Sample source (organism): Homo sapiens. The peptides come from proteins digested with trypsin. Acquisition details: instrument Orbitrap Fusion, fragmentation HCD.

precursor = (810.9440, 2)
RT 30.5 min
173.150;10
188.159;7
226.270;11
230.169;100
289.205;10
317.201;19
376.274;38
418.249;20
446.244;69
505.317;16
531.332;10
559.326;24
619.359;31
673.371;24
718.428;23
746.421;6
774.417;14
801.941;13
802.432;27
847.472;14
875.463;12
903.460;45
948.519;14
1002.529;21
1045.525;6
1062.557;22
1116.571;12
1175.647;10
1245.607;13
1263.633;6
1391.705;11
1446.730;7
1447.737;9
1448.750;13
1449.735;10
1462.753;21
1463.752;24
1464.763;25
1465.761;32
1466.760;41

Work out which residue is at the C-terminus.
K (lysine).

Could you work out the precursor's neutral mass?
A neutral mass of 1619.873 Da follows from (m/z − 1.00728) × 2.

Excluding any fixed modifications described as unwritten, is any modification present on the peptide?
Yes - a TMT 6/10/11-plex tag on the N-terminus and a TMT 6/10/11-plex tag on K10.

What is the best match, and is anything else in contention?
(tmt)-SEINTEVNEK(tmt)
Chance of being right: 0.99
Not ruled out: none close

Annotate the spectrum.
376.274 = y1 | 505.317 = y2 | 619.359 = y3 | 718.428 = y4 | 847.472 = y5 | 948.519 = y6 | 1062.557 = y7 | 1175.647 = y8 | 317.201 = b1 | 446.244 = b2 | 559.326 = b3 | 673.371 = b4 | 774.417 = b5 | 903.460 = b6 | 1002.529 = b7 | 1116.571 = b8 | 1245.607 = b9 | 1045.525 = y7-NH3 | 289.205 = a1 | 418.249 = a2 | 531.332 = a3 | 746.421 = a5 | 875.463 = a6 | 801.941 = precursor-H2O++ | 802.432 = precursor-NH3++ | 230.169 = cleaved tag